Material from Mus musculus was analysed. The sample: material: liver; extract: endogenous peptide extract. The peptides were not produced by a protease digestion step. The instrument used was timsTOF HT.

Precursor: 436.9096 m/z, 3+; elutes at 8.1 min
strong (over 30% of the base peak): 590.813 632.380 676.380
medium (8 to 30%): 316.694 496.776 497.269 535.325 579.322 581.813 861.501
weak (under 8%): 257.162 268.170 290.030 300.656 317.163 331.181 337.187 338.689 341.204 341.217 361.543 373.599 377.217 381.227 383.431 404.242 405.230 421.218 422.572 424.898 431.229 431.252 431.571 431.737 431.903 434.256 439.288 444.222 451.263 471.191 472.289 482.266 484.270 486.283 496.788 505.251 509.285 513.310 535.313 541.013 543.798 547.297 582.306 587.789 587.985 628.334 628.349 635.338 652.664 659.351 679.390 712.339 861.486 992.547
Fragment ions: 676.380 is y5 | 590.813 is y10++ | 579.322 is y4 | 496.776 is y8++ | 861.501 is y7 | 581.813 is y10-H2O++ | 659.351 is y5-NH3 | 451.263 is y3 | 338.689 is y5++ | 992.547 is y8 | 547.297 is y9++ | 582.306 is y10-NH3++ | 431.252 is y7++ | 317.163 is internal-MGK | 505.251 is b5 | 431.229 is precursor-NH3+++ | 421.218 is b8-NH3++
Best candidate: KSTMGKPQRLY (99%)
Mods: none
Chemical formula: C57H97N17O16S
Mass error: +3.8 ppm
Backbone bonds with an ion: 8 of 10
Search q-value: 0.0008
Observed mass: 1307.707 Da
Order not shown by the fragments: R9-Y11